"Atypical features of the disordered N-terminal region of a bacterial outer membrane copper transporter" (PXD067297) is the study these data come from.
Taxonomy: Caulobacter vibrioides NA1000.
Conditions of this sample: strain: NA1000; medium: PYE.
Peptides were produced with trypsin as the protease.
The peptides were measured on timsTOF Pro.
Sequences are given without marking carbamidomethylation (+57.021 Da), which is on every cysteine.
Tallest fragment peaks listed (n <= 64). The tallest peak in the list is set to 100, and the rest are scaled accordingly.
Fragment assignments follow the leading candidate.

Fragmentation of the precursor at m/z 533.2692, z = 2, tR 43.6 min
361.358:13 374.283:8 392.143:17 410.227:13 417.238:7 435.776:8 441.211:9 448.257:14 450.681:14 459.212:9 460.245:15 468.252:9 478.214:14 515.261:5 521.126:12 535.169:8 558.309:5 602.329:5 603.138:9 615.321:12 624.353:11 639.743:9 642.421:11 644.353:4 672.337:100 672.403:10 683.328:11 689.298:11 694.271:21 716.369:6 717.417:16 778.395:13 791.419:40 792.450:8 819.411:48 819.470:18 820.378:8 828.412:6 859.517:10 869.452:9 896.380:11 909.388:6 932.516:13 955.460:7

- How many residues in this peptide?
  Number of residues: 9.

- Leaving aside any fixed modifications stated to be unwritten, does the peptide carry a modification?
  No modifications to list.

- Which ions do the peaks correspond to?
  468.252 → b4
615.321 → b5
672.337 → b6
791.419 → a7
819.411 → b7

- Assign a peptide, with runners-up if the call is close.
  RPVDFGFLD
Reliability: 0.98
Not ruled out: n/a

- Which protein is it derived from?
  Gluconate kinase (CCNA_00968, A0A0H3C6T3), residues 44 to 52.

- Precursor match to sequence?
  theoretical_mz=533.2718; error=-4.9 ppm.